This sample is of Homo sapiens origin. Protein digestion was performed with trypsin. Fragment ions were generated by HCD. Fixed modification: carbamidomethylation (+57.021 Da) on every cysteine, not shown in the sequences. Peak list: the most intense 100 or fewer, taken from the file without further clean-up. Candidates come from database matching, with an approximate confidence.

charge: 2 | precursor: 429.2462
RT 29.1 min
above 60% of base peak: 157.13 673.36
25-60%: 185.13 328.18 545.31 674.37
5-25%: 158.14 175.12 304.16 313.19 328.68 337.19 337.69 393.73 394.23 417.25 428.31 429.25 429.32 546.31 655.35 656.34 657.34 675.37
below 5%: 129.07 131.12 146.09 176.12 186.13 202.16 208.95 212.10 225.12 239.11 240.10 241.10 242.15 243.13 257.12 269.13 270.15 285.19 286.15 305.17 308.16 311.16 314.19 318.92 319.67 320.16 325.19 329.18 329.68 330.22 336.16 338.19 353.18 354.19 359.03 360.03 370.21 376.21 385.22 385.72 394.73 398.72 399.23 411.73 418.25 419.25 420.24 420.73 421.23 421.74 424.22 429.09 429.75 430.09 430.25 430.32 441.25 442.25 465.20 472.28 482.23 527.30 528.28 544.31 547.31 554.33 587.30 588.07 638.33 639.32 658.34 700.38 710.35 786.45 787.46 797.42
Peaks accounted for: 175.12 y1; 304.16 y2; 417.25 y3; 545.31 y4; 673.36 y5; 337.19 y5^2; 786.45 y6; 393.73 y6^2; 185.13 b2; 313.19 b3; 441.25 b4; 554.33 b5; 286.15 y2-H2O; 527.30 y4-H2O; 528.28 y4-NH3; 656.34 y5-NH3; 385.22 y6-NH3^2; 424.22 b4-NH3; 157.13 a2; 285.19 a3; 420.24 parent-H2O^2; 420.73 parent-NH3^2; 429.25 parent^2; 242.15 internal LQ; 243.13 internal LQ[+0.9840]; 257.12 internal QQ; 370.21 internal LQQ; 158.14 a2 iso1; 176.12 y1 iso1; 186.13 b2 iso1; 305.17 y2 iso1; 314.19 b3 iso1; 337.69 y5^2 iso1; 338.19 y5^2 iso2; 385.72 y6-NH3^2 iso1; 394.23 y6^2 iso1; 394.73 y6^2 iso2; 418.25 y3 iso1; 419.25 y3 iso2; 421.23 parent-NH3^2 iso1; 421.74 parent-NH3^2 iso2; 429.75 parent^2 iso1; 430.25 parent^2 iso2; 442.25 b4 iso1; 546.31 y4 iso1; 547.31 y4 iso2; 657.34 y5-NH3 iso1; 658.34 y5-NH3 iso2; 674.37 y5 iso1; 675.37 y5 iso2
Interpretation: ALQQLQ[+0.9840]R (very high)
Modifications: deamidation on Q6
Elemental formula: C36H64N12O12
Explained intensity: 79%
Bonds covered: 6 of 6
Protein match: Glutathione peroxidase 7 (GPX7, Q96SL4)
Residues: 66-72
Observed mass: 856.478 Da